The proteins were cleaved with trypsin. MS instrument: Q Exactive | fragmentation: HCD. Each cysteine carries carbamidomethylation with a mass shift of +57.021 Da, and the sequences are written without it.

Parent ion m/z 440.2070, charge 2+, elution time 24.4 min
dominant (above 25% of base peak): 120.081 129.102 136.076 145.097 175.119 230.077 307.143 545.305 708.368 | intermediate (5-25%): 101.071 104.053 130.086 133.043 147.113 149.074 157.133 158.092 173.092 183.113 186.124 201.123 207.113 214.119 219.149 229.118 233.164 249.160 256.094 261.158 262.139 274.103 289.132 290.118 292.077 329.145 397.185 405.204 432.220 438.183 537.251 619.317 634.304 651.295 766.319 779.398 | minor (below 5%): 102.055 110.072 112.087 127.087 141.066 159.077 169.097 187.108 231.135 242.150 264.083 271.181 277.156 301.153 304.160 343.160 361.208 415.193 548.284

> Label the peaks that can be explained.
  147.11 y1 +K
  307.14 y2 +C
  438.18 y3 +M
  537.25 y4 +V
  651.30 y5 +N
  766.32 y6 +D
  229.12 b2 +LD
  343.16 b3 +N
  129.10 y1-18
  130.09 y1-17
  289.13 y2-18
  290.12 y2-17
  201.12 a2
  329.15 int. DNV
  104.05 M immonium
  133.04 C(cam) immonium

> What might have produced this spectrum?
LDNVMCK [0.99]